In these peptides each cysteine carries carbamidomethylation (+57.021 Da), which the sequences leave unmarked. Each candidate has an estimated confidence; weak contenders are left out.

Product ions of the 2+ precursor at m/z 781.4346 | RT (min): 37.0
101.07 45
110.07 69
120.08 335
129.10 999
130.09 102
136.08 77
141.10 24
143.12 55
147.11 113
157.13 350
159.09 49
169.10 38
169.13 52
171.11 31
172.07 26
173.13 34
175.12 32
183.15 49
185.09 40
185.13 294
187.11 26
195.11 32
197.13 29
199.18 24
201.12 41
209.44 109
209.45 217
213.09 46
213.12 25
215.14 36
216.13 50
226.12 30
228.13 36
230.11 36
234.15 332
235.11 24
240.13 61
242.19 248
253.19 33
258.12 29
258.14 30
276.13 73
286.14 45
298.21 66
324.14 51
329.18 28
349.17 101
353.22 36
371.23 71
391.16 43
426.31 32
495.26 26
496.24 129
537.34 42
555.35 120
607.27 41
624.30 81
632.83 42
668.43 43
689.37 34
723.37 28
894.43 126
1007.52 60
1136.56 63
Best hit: ALLKEIGNVQFDSK (firm, 99%)
PTMs: none
Calculated mass: 1560.8512 Da
Explained intensity: 77%
Backbone bonds with an ion: 11 of 13
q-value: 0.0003
Order taken from the database: A1-L2, G7-N8
Explained peaks: 147.11 -> y1; 234.15 -> y2; 349.17 -> y3; 496.24 -> y4; 624.30 -> y5; 723.37 -> y6; 894.43 -> y8; 1007.52 -> y9; 1136.56 -> y10; 632.83 -> y11²⁺; 689.37 -> y12²⁺; 185.13 -> b2; 298.21 -> b3; 426.31 -> b4; 555.35 -> b5; 668.43 -> b6; 129.10 -> y1-H2O; 130.09 -> y1-NH3; 216.13 -> y2-H2O; 607.27 -> y5-NH3; 495.26 -> y9-H2O²⁺; 537.34 -> b5-H2O; 157.13 -> a2; 143.12 -> int(IG-CO); 171.11 -> int(IG); 172.07 -> int(GN); 228.13 -> int(VQ); 240.13 -> int(KE-H2O); 242.19 -> int(LK); 258.14 -> int(KE); 276.13 -> int(QF); 353.22 -> int(LKE-H2O); 371.23 -> int(LKE); 391.16 -> int(QFD); 101.07 -> imm. Q; 120.08 -> imm. F

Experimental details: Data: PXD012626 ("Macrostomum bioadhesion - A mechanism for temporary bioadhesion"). The sample originates from Macrostomum lignano. Recorded for this sample: strain: DV1. Proteolysis was carried out with trypsin. The mass spectrometer used was Q Exactive, with HCD as the fragmentation method.